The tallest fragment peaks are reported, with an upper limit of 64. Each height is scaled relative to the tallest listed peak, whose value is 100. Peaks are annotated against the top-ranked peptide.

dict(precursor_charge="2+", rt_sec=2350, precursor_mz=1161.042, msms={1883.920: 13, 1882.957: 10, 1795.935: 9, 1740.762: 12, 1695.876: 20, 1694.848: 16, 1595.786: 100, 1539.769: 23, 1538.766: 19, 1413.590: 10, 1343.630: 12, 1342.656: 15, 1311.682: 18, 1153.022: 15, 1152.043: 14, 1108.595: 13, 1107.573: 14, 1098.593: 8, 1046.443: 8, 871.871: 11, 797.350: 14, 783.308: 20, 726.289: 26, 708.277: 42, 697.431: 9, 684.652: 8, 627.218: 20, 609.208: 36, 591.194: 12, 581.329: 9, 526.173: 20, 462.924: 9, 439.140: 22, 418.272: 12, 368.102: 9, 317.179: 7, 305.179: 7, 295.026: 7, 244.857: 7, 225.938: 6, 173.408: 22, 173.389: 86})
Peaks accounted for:
y3+ +ASK 305.179
y4+ +L 418.272
y5+ +Y 581.329
y9+ 1098.593
y11+ +DE 1342.656
y13+ +PV 1538.766
y14+ +G 1595.786
y15+ +V 1694.848
y16+ +T 1795.935
y17+ +S 1882.957
b3+ +C(pyrocam)SH 368.102
b4+ +A 439.140
b5+ +S 526.173
b6+ +T 627.218
b7+ +V 726.289
b8+ +G 783.308
b15++ 797.350
b16+ +F 1740.762
b6-H2O+ 609.208
b7-H2O+ 708.277
prec-H2O++ 1152.043
y13+ 13C 1539.769
Candidate: C(pyrocam)SHASTVGPVDEEQLFYLASK [likely, 70%]
Precursor neutral mass: 2320.069 Da

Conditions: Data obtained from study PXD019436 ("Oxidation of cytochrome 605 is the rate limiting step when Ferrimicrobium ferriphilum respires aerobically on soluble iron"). Source organism: Ferrimicrobium acidiphilum DSM 19497. The peptides come from proteins digested with trypsin. Setup: Orbitrap Fusion, HCD.